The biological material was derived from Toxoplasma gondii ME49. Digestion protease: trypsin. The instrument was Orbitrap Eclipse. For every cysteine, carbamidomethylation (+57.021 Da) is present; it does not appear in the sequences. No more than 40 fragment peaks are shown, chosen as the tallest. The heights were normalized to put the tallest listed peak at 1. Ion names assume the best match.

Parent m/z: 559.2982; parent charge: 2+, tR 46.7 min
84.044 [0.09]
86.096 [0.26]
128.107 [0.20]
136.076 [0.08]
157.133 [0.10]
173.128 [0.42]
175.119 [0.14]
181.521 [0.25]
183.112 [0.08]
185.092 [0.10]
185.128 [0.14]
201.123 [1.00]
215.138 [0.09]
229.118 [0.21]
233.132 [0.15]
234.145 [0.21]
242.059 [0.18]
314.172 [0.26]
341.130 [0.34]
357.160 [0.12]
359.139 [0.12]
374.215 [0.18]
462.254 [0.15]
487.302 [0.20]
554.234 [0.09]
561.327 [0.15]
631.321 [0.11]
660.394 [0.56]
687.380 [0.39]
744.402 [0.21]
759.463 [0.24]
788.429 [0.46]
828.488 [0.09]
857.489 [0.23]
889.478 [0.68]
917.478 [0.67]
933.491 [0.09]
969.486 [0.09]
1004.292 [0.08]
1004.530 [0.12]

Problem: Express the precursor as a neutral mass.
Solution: 1116.582 Da, calculated as (m/z − 1.00728) × 2.

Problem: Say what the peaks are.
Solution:
175.119,y1 +R
374.215,y3 +AQ
487.302,y4 +L
687.380,y6 +EA
788.429,y7 +T
889.478,y8 +T
229.118,b2 +DI
201.123,a2
314.172,int(EAL)
84.044,imm. E-H2O
86.096,imm. L/I

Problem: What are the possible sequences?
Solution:
1) DITTEALAQR (firm)

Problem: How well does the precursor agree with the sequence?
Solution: Expected m/z 559.2960; deviation +3.9 ppm.

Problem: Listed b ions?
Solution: b2.

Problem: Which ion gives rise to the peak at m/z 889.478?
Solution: The peak at m/z 889.478 comes from y8, that is, the last 8 residues (TTEALAQR), charge 1+.

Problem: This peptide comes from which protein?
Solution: Uncharacterized protein (TGME49_219170, S8FZH9), residues 31 to 40.